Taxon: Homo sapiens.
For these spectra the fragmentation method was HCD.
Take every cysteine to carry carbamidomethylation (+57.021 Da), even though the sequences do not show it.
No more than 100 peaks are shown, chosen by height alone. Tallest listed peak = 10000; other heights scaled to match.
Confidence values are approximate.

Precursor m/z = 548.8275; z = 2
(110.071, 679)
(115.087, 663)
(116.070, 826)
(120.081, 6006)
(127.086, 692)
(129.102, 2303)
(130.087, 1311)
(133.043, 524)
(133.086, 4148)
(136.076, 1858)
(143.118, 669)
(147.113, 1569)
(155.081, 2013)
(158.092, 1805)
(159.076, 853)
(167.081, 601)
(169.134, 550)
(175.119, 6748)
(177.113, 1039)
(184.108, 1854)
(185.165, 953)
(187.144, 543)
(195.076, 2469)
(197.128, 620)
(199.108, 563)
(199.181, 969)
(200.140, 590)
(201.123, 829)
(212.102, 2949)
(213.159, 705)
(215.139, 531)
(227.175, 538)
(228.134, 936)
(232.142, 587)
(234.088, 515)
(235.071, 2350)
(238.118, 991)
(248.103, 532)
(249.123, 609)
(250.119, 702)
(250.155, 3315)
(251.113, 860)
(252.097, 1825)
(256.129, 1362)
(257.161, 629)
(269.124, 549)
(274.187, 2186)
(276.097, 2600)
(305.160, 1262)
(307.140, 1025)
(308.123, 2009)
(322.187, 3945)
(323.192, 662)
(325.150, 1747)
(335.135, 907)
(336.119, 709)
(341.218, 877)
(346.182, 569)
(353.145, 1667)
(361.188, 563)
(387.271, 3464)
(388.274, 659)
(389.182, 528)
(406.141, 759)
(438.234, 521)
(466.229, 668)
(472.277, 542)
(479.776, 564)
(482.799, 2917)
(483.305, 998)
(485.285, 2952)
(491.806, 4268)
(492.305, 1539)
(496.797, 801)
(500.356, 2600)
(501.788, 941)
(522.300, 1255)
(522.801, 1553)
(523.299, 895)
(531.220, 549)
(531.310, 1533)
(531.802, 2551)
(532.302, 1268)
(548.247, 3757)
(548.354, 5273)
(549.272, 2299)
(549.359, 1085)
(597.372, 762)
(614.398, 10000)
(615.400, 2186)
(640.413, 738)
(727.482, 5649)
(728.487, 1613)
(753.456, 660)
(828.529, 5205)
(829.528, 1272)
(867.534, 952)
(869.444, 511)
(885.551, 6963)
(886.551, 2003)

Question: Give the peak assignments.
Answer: y1 at 175.12, y2 at 274.19, y3 at 387.27, y4 at 500.36, y5 at 614.40, y6 at 727.48, y7 at 828.53, y8 at 885.55, y9++ at 491.81, b2 at 212.10, b3 at 269.12, y1-NH3 at 158.09, y2-NH3 at 257.16, y5-NH3 at 597.37, y8-H2O at 867.53, y9-H2O++ at 482.80, b2-NH3 at 195.08, b3-H2O at 251.11, b3-NH3 at 252.10, b4-NH3 at 353.15, b5-NH3 at 466.23, a2 at 184.11, int(PG-CO) at 127.09, int(PG) at 155.08, int(GT) at 159.08, int(LV-CO) at 185.17, int(TL-CO) at 187.14, int(TL-H2O) at 197.13, int(IL-CO) at 199.18, int(LN-CO) at 200.14, int(LV) at 213.16, int(TL) at 215.14, int(IL) at 227.18, int(LN) at 228.13, int(PGT-H2O) at 238.12, int(PGT) at 256.13, int(LNI) at 341.22, y3 isotope at 388.27, y9-H2O++ isotope at 483.31, y9++ isotope at 492.31, y5 isotope at 615.40, y6 isotope at 728.49, y7 isotope at 829.53, y8 isotope at 886.55

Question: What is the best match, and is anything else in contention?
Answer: NPGTLNILVR
Confidence: 0.99